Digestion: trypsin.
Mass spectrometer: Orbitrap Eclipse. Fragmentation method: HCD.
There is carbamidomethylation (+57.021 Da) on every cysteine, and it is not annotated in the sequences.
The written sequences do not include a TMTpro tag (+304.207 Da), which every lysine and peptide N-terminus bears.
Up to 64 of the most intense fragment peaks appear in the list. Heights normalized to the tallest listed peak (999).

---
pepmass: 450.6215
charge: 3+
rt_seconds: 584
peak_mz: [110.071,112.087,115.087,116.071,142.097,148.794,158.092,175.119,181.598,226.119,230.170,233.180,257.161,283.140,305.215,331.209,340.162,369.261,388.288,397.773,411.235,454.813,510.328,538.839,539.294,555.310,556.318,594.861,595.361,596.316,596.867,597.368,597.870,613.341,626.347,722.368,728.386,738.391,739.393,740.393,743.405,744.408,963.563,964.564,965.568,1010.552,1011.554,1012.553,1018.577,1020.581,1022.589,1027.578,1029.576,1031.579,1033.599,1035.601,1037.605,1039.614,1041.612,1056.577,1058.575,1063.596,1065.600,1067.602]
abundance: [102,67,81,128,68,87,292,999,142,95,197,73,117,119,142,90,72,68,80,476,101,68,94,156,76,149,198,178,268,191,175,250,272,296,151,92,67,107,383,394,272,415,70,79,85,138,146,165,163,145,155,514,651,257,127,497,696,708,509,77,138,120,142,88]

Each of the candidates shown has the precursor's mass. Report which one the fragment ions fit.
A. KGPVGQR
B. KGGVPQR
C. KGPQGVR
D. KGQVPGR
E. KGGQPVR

Choice C (KGPQGVR). The b and y ions that match come to 5 for A, 5 for B, 8 for C, 5 for D and 6 for E.

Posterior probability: 99%
Peak identities: 112.087 imm(R-17) | 158.092 y1-17 | 175.119 y1 | 257.161 y2-17 | 283.140 GPQ internal | 305.215 whole tag | 331.209 y3 | 340.162 GPQG internal | 369.261 b1^2+ | 397.773 b2^2+ | 510.328 b4^2+ | 538.839 b5^2+ | 539.294 y5-17 | 556.318 y5 | 596.316 y6-17 | 613.341 y6